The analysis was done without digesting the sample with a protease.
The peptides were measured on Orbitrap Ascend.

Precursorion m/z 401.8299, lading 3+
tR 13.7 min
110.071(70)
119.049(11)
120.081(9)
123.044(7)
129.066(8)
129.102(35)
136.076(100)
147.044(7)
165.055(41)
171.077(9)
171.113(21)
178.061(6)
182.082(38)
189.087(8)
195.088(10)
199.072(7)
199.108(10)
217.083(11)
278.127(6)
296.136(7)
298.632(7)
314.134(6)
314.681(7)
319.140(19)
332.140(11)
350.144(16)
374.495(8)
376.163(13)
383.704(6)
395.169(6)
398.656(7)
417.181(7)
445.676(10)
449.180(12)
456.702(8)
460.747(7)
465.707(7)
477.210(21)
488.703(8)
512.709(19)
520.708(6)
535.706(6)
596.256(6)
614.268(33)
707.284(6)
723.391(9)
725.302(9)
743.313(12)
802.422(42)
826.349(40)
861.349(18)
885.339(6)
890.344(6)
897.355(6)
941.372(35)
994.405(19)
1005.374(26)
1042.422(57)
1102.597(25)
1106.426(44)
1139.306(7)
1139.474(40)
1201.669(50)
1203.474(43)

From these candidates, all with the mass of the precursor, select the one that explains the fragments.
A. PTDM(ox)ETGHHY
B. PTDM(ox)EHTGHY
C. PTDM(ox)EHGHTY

Answer: B

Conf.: near certain
Ion assignments: immonium H (110.071), immonium Y (136.076), a2 (171.113), y1 (182.082), b2 (199.108), int. HTG-H2O (278.127), int. HTG (296.136), y5-H2O^2 (298.632), b3 (314.134), y2 (319.140), y3 (376.163), y7^2 (445.676), y4 (477.210), y5-H2O (596.256), y5 (614.268), y6-H2O (725.302), y6 (743.313), y7-CH4SO (826.349), b8 (885.339), y7 (890.344), y8-CH4SO (941.372), y8 (1005.374), y9-CH4SO (1042.422), y9 (1106.426), parent (1203.474)